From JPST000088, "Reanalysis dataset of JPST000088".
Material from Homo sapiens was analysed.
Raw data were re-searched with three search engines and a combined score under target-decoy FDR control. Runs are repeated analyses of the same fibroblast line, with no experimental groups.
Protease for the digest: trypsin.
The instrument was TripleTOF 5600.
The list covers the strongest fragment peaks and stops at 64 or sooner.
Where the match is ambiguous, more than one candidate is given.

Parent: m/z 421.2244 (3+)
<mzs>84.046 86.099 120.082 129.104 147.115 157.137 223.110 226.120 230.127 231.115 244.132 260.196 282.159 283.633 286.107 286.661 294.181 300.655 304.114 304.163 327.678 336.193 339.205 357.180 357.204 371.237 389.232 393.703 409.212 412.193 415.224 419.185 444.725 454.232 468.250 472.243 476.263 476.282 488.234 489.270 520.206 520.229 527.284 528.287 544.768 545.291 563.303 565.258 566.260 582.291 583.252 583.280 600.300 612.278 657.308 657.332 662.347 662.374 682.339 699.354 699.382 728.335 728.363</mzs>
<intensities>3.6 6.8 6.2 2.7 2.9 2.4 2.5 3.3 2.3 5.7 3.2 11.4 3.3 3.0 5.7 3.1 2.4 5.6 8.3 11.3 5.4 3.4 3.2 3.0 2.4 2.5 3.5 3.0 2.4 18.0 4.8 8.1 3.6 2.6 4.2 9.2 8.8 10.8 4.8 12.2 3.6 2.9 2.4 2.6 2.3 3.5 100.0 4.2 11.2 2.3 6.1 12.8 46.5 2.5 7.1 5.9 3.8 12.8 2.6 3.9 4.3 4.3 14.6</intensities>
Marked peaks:
| m/z | ion |
|---|---|
| 147.115 | y1 +K |
| 260.196 | y2 +I |
| 389.232 | y3 +E |
| 476.263 | y4 +S |
| 563.303 | y5 +S |
| 282.159 | y5²⁺ |
| 662.374 | y6 +V |
| 244.132 | b2 +DK |
| 472.243 | b4 +LD |
| 600.300 | b5 +Q |
| 300.655 | b5²⁺ |
| 699.354 | b6 +V |
| 393.703 | b7²⁺ +S |
| 129.104 | y1-H2O |
| 230.127 | y4-NH3²⁺ |
| 545.291 | y5-H2O |
| 444.725 | y8-NH3²⁺ |
| 226.120 | b2-H2O |
| 339.205 | b3-H2O |
| 454.232 | b4-H2O |
| 582.291 | b5-H2O |
| 583.280 | b5-NH3 |
| 682.339 | b6-NH3 |
| 415.224 | p-H2O³⁺ |
| 304.114 | SSE internal |
| 357.180 | LDQ internal |
| 86.099 | Imm-L/I |
Possible identities:
  DKLDQVSSEIK (confidence 99%)
Formula: C53H92N14O21; Calculated mass: 1260.6561 Da; Precursor mass error: -3.8 ppm; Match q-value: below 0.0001; Taxon: Homo sapiens; Measured neutral mass: 1260.651 Da; Order not fixed by the main ion series: D1-K2, L3-D4